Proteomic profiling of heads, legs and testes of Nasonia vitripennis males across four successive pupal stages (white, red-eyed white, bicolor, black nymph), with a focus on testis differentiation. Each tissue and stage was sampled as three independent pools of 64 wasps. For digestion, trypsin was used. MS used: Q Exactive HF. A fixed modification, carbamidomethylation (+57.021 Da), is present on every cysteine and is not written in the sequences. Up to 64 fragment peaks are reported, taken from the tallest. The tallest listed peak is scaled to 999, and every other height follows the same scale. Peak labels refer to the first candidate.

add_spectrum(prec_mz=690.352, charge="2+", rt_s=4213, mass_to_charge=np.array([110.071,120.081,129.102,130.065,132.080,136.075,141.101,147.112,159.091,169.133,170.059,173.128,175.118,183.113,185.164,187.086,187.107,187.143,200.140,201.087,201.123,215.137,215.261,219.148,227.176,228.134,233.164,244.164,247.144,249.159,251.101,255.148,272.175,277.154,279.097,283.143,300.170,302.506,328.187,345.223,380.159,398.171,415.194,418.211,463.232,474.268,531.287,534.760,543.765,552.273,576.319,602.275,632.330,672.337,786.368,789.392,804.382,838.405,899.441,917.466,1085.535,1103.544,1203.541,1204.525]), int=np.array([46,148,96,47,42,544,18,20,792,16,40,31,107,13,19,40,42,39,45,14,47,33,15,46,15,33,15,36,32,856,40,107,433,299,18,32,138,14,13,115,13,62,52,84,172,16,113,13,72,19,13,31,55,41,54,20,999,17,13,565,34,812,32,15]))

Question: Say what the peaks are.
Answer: {"175.118": "y1", "345.223": "y3", "474.268": "y4", "531.287": "y5", "632.330": "y6", "804.382": "y8", "917.466": "y9", "1103.544": "y10", "552.273": "y10++", "277.154": "b2", "463.232": "b3", "576.319": "b4", "786.368": "y8-H2O", "1085.535": "y10-H2O", "543.765": "y10-NH3++", "249.159": "a2", "272.175": "internal-IW-CO", "300.170": "internal-IW", "415.194": "internal-WID", "136.075": "imm Y", "159.091": "imm W"}

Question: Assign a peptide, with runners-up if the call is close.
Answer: YIWIDGTGEGIR
Est. probability: 0.99

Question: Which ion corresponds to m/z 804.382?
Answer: At m/z 804.382 the ion is y8, which denotes the last 8 residues (DGTGEGIR), charge 1+.

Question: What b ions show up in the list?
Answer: b2, b3 and b4.

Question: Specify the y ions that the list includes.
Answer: y1, y3, y4, y5, y6, y8, y9 and y10.